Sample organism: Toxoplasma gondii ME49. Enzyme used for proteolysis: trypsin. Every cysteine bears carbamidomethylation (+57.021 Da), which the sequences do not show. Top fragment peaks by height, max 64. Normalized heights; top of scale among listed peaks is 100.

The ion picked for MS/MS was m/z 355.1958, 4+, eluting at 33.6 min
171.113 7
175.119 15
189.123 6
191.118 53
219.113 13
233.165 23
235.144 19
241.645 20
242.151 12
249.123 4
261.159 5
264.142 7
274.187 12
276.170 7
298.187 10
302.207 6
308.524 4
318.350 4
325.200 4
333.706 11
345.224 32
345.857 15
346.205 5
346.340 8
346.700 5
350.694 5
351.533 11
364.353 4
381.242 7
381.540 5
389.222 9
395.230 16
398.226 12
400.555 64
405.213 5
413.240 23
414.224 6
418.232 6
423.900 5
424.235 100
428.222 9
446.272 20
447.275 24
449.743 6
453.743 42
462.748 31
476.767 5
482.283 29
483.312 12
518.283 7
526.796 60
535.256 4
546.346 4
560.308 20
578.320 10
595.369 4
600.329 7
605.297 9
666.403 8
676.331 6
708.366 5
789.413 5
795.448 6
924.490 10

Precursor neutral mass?
First m/z − 1.00728, then × 4: 1416.754 Da.

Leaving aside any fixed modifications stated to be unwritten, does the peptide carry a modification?
No.

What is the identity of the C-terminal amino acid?
R = arginine.

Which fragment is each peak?
175.119  y1
274.187  y2
345.224  y3
482.283  y4
241.645  y4++
595.369  y5
298.187  y5++
666.403  y6
333.706  y6++
795.448  y7
398.226  y7++
924.490  y8
462.748  y8++
526.796  y9++
351.533  y9+++
600.329  y10++
400.555  y10+++
424.235  y11+++
219.113  b2
389.222  y7-H2O++
453.743  y8-H2O++
518.283  y9-NH3++
191.118  a2
350.694  precursor-H2O++++
171.113  int AV
276.170  int FK
405.213  int FKE

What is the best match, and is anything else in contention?
1. FAFKEEALHAVR, probability 99%